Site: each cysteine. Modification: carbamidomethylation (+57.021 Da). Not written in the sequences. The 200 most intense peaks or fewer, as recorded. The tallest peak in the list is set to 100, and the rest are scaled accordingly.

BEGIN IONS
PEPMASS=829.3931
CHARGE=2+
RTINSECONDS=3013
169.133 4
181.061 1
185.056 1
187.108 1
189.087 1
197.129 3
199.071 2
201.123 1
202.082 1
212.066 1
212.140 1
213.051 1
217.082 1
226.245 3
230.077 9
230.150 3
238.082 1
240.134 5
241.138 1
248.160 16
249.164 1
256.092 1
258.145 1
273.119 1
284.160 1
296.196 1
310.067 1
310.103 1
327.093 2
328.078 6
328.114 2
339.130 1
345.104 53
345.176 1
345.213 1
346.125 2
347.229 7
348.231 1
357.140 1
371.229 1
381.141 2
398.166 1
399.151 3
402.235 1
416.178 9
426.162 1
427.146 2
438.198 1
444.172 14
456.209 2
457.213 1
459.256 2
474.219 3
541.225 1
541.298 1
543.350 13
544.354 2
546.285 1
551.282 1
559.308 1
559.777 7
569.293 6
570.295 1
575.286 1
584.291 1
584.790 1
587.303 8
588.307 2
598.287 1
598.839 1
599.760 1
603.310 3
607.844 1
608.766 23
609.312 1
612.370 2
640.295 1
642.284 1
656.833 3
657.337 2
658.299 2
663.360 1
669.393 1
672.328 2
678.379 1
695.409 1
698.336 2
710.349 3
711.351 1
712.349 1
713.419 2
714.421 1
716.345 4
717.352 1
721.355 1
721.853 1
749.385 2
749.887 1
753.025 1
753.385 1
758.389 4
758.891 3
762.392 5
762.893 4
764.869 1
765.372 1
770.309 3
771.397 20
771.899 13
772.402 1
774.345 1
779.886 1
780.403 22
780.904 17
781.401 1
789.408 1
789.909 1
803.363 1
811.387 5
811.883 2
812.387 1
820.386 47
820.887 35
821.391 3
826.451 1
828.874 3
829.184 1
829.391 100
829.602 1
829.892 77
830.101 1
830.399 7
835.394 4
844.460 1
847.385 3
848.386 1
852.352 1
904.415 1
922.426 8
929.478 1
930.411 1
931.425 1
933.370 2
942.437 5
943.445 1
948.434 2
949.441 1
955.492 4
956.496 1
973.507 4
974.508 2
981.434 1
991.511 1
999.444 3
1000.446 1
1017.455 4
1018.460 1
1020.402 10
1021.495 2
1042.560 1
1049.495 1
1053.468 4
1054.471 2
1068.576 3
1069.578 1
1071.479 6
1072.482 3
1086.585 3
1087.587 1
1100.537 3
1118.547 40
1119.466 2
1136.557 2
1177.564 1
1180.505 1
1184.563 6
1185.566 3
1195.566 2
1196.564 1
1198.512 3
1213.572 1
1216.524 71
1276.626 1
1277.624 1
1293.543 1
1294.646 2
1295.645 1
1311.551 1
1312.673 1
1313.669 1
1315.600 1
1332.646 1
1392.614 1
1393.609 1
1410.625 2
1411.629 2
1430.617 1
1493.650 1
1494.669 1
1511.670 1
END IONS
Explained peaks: 248.160 y2 +TK, 347.229 y3 +V, 543.350 y5 +PV, 710.349 y6 +S[+79.9663], 942.437 y8 +MT, 1071.479 y9 +E, 1184.563 y10 +I, 656.833 y11^2+ +K, 721.355 y12^2+ +E, 764.869 y13^2+ +S, 217.082 b2 +ES, 346.125 b3 +E, 474.219 b4 +K, 587.303 b5 +I, 716.345 b6 +E, 847.385 b7 +M, 948.434 b8 +T, 1311.551 b11 +S[+79.9663]PV, 1410.625 b12 +V, 1511.670 b13 +T, 230.150 y2-H2O, 612.370 y6-H3PO4, 713.419 y7-H3PO4, 844.460 y8-H3PO4, 973.507 y9-H3PO4, 1053.468 y9-H2O, 1086.585 y10-H3PO4, 1294.646 y11-H2O, 607.844 y11-H3PO4^2+, 712.349 y12-H2O^2+, 199.071 b2-H2O, 328.114 b3-H2O, 456.209 b4-H2O, 569.293 b5-H2O, 698.336 b6-H2O, 1017.455 b9-H3PO4, 1213.572 b11-H3PO4, 1293.543 b11-H2O, 1392.614 b12-H2O, 1493.650 b13-H2O, 189.087 a2, 559.308 a5, 780.403 parent-H3PO4^2+, 820.386 parent-H2O^2+, 829.391 parent^2+, 296.196 internal-PVV, 345.176 internal-SEK, 371.229 internal-EKI, 249.164 y2 13C, 348.231 y3 13C, 457.213 b4-H2O 13C, 544.354 y5 13C, 570.295 b5-H2O 13C, 588.307 b5 13C, 657.337 y11^2+ 13C, 711.351 y6 13C, 714.421 y7-H3PO4 13C, 717.352 b6 13C, 721.853 y12^2+ 13C, 765.372 y13^2+ 13C, 780.904 parent-H3PO4^2+ 13C, 781.401 parent-H3PO4^2+ 13C2, 820.887 parent-H2O^2+ 13C, 821.391 parent-H2O^2+ 13C2, 829.892 parent^2+ 13C, 830.399 parent^2+ 13C2, 848.386 b7 13C, 943.445 y8 13C, 949.441 b8 13C, 974.508 y9-H3PO4 13C, 1018.460 b9-H3PO4 13C, 1054.471 y9-H2O 13C, 1072.482 y9 13C, 1087.587 y10-H3PO4 13C, 1185.566 y10 13C, 1295.645 y11-H2O 13C, 1393.609 b12-H2O 13C, 1411.629 b12 13C
Candidates:
#1 ESEKIEMTS[+79.9663]PVVTK (secure, 99%)
Mods: phosphorylation on S9
Calculated mass: 1656.7682 Da
Mass error: +2.1 ppm
Measured neutral mass: 1656.772 Da
Stretches of unproven order: P10-V11

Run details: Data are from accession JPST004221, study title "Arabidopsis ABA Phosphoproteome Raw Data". Material from Arabidopsis thaliana was analysed. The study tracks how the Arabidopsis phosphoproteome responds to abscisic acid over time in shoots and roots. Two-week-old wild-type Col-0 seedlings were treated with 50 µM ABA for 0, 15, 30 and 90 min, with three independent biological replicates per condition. Sample details: strain: Col-0; genotype: wild type; material: root; treatment: abscisic acid (ABA); dose: 50 µM; time: 0 min; extract: phosphopeptide enrichment (HAMMOC). The proteins were cleaved with trypsin. Instrument and fragmentation method: Q Exactive, HCD.